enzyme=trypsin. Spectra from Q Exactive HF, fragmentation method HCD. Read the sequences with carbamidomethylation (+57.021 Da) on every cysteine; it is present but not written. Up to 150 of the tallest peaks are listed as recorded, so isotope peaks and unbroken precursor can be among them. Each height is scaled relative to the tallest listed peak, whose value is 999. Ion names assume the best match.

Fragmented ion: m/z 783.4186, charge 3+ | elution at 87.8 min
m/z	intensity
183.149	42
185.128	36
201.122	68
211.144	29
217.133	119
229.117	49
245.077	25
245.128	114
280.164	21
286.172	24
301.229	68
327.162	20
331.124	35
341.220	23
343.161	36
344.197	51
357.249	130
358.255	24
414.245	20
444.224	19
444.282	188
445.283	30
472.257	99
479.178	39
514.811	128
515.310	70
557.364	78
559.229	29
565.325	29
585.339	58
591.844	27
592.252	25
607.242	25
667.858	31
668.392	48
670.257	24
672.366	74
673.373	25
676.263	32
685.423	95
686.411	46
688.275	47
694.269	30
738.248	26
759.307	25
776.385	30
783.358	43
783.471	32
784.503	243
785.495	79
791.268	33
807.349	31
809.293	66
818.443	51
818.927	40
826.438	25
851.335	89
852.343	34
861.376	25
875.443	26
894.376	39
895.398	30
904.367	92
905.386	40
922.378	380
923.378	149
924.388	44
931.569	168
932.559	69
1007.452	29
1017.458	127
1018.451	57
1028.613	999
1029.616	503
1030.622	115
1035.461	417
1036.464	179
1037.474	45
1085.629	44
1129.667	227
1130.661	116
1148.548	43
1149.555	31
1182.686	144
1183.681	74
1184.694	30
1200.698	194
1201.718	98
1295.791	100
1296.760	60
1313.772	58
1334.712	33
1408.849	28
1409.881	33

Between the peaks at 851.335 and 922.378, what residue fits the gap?
That is a gap of 71.043, so it matches alanine (A) (residue mass 71.037).

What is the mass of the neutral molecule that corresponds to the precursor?
Applying (m/z − 1.00728) × 3 yields 2347.234 Da.

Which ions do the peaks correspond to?
y3 at 357.249 | y4 at 444.282 | y5 at 557.364 | y6 at 685.423 | y8 at 931.569 | y9 at 1028.613 | y9++ at 514.811 | y10 at 1129.667 | y10++ at 565.325 | y11 at 1200.698 | y12 at 1313.772 | b2 at 229.117 | b6 at 559.229 | b7 at 688.275 | b8 at 851.335 | b9 at 922.378 | b10 at 1035.461 | b11 at 1148.548 | y6-NH3 at 668.392 | y11-H2O at 1182.686 | y11-H2O++ at 591.844 | y12-H2O at 1295.791 | y12-NH3 at 1296.760 | y13-H2O at 1408.849 | b7-H2O at 670.257 | b9-H2O at 904.367 | b10-H2O at 1017.458 | a2 at 201.122 | internal-PI-CO at 183.149 | internal-AL at 185.128 | internal-PI at 211.144 | internal-PF-CO at 217.133 | internal-DE at 245.077 | internal-PF at 245.128 | internal-DSGA at 331.124 | internal-VQI at 341.220 | internal-PFV at 344.197 | internal-PFVQ at 472.257 | internal-ADEY at 479.178 | internal-PFVQI at 585.339 | internal-PFVQIS at 672.366 | y3 isotope at 358.255 | y4 isotope at 445.283 | y9++ isotope at 515.310 | internal-PFVQIS isotope at 673.373 | b8 isotope at 852.343 | b9 isotope at 923.378 | b9 2nd isotope at 924.388 | y9 isotope at 1029.616 | y9 2nd isotope at 1030.622 | b10 isotope at 1036.464 | b10 2nd isotope at 1037.474 | y10 isotope at 1130.661 | b11 isotope at 1149.555 | y11-H2O isotope at 1183.681 | y11-H2O 2nd isotope at 1184.694

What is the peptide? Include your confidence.
LDSGADEYALLATPFVQISPIK [99%]